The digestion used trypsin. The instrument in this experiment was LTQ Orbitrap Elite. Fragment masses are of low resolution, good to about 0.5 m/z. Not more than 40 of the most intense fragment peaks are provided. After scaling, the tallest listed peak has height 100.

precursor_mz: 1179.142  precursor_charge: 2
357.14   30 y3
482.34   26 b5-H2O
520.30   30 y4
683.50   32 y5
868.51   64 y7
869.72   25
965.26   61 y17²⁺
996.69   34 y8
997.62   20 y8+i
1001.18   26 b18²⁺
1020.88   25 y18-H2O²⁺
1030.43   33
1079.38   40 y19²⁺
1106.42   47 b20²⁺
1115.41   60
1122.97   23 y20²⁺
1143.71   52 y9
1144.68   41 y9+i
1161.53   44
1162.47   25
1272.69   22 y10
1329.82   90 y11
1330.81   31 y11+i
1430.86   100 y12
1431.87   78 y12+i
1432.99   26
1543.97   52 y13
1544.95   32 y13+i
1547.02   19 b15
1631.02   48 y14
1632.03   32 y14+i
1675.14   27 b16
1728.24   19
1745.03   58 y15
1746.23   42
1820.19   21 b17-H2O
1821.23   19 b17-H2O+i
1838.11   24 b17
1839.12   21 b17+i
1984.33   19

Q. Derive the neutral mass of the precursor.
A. Computed: 2356.269 Da. Method: (m/z − 1.00728) × 2.

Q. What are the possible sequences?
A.
1. LSVEALNSLTGEFKGKYYPLK - confident, 99%

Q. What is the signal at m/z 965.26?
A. The peak at m/z 965.26 is y17²⁺: the last 17 residues (ALNSLTGEFKGKYYPLK), charge 2+.

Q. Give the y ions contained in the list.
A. y3, y4, y5, y7, y8, y9, y10, y11, y12, y13, y14, y15, y17, y19 and y20.

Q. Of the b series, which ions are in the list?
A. b15, b16, b17, b18 and b20.

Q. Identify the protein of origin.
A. Creatine kinase M-type (Ckm, P07310), residues 157 to 177.